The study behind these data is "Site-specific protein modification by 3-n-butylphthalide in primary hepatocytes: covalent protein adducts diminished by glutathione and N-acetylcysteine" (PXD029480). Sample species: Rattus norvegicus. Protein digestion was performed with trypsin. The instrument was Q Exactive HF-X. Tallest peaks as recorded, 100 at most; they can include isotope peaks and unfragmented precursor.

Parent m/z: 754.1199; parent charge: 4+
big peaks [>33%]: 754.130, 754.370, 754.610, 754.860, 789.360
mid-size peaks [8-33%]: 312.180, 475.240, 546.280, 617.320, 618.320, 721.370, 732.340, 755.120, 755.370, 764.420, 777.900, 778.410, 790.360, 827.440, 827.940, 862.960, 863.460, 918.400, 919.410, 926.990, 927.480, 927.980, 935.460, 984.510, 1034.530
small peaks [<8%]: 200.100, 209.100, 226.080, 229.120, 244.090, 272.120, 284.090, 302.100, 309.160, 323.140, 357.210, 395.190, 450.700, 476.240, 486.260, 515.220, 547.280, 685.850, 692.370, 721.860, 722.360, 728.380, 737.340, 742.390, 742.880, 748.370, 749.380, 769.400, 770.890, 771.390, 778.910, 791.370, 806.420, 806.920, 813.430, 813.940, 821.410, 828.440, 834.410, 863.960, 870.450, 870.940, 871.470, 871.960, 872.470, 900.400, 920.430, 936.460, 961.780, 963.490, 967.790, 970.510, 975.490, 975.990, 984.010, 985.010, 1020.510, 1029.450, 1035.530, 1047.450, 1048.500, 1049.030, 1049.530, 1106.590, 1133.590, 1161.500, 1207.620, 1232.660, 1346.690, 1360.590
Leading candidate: LN(+0.98)GVQAHELGLVNHAVAQNEEGDAAYHR (prob. 0.98)
Modifications: deamidation on N2
Elemental formula: C128H197N41O44
Mass error: +2.2 ppm
Share of listed intensity explained: 46%
Bond coverage: 21 of 27
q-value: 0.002
Protein match: Enoyl Coenzyme A hydratase domain containing 2 (Predicted), isoform CRA_a (Echdc2, A6JYU2)
Residues: 200-227
Measured neutral mass: 3012.450 Da
Order not shown by the fragments: L1-N2, G3-Q5, A6-H7, E8-L9, H27-R28
Peak labels: [(229.120, "b2+"), (284.090, "internal EGD-H2O"), (302.100, "internal EGD"), (309.160, "y5++"), (312.180, "y2+"), (395.190, "y7++"), (450.700, "y8-H2O++"), (475.240, "y3+"), (476.240, "y3+ iso1"), (515.220, "y9-H2O++"), (546.280, "y4+"), (547.280, "y4+ iso1"), (617.320, "y5+"), (618.320, "y5+ iso1"), (721.370, "b7+"), (732.340, "y6+"), (742.390, "b14++"), (769.400, "b15-NH3++"), (777.900, "b15++"), (789.360, "y7+"), (790.360, "y7+ iso1"), (791.370, "y7+ iso2"), (827.440, "b16++"), (827.940, "b16++ iso1"), (828.440, "b16++ iso2"), (834.410, "y23+++"), (862.960, "b17++"), (863.460, "b17++ iso1"), (863.960, "b17++ iso2"), (900.400, "y8-H2O+"), (918.400, "y8+"), (919.410, "y8+ iso1"), (926.990, "b18++"), (963.490, "b9+"), (975.490, "b19-NH3++"), (975.990, "b19-NH3++ iso1"), (984.010, "b19++"), (984.510, "b19++ iso1"), (985.010, "b19++ iso2"), (1020.510, "b10+"), (1029.450, "y9-H2O+"), (1047.450, "y9+"), (1133.590, "b11+"), (1161.500, "y10+"), (1232.660, "b12+"), (1346.690, "b13+"), (1360.590, "y12+")]